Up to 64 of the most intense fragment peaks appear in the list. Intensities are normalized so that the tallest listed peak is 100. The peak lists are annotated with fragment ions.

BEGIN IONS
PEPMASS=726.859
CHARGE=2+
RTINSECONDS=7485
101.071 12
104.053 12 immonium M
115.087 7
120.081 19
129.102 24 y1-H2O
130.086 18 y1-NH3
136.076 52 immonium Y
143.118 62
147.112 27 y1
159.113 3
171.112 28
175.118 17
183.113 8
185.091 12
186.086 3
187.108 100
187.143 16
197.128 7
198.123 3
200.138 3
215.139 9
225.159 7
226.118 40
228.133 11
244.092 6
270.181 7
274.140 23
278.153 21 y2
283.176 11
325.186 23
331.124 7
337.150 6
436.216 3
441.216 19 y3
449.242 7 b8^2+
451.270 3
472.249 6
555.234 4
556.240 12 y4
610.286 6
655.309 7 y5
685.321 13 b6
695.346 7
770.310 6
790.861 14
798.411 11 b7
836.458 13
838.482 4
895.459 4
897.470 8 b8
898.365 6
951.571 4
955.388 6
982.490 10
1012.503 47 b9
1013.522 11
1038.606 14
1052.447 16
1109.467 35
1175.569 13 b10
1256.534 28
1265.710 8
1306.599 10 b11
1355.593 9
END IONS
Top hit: RDNVEALVDYMK, confident, 99%
PTMs: none
Cleavages seen: 6 of 11
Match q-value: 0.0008
Residues whose order the peaks leave open: R1-A6

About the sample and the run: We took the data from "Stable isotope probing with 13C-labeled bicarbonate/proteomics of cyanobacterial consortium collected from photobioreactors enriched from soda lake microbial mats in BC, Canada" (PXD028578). Organism of origin: Phormidium sp. OSCR. Recorded for this sample: material: cell pellet; treatment: 13C-bicarbonate (2% 13C); setting: stirred photobioreactor, 16:8 h light:dark. The digest was prepared with trypsin. Instrument = Q Exactive; fragmentation = HCD.